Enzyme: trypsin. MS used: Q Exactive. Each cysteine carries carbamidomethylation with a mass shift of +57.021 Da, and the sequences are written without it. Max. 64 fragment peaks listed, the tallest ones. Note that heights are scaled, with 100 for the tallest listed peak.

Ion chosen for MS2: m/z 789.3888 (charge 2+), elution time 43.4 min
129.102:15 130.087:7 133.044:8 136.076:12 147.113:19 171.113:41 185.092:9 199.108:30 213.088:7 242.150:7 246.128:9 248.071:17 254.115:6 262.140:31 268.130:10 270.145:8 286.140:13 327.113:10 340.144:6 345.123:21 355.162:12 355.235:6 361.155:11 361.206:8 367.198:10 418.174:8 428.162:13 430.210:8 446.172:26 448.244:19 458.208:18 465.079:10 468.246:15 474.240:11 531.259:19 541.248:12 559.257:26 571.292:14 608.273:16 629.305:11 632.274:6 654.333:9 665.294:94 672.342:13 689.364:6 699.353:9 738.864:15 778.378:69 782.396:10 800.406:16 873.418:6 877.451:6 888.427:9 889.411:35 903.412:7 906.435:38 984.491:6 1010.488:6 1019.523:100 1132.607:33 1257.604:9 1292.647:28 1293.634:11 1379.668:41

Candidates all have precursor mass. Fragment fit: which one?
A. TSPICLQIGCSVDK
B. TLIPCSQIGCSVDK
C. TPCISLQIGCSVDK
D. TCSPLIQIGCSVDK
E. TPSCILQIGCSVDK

E, namely TPSCILQIGCSVDK. Counting the matched b and y ions gives 15 for A, 11 for B, 15 for C, 15 for D and 19 for E.

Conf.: 99%
Annotation: y1 at 147.113 | y2 at 262.140 | y3 at 361.206 | y4 at 448.244 | y5 at 608.273 | y6 at 665.294 | y7 at 778.378 | y8 at 906.435 | y9 at 1019.523 | y10 at 1132.607 | y11 at 1292.647 | y12 at 1379.668 | y13++ at 738.864 | b2 at 199.108 | b3 at 286.140 | b4 at 446.172 | b5 at 559.257 | b6 at 672.342 | b7 at 800.406 | y1-H2O at 129.102 | y1-NH3 at 130.087 | y8-H2O at 888.427 | y8-NH3 at 889.411 | b3-H2O at 268.130 | b4-H2O at 428.162 | b5-H2O at 541.248 | b6-H2O at 654.333 | b7-H2O at 782.396 | a2 at 171.113 | a4 at 418.174 | a5 at 531.259 | int. PS at 185.092 | int. LQ at 242.150 | int. SC at 248.071 | int. PSC-H2O at 327.113 | int. PSC at 345.123 | int. ILQ at 355.235 | int. SCI at 361.155 | int. PSCI at 458.208 | int. SCIL at 474.240 | int. PSCIL at 571.292 | int. PSCILQ at 699.353 | imm. C(cam) at 133.044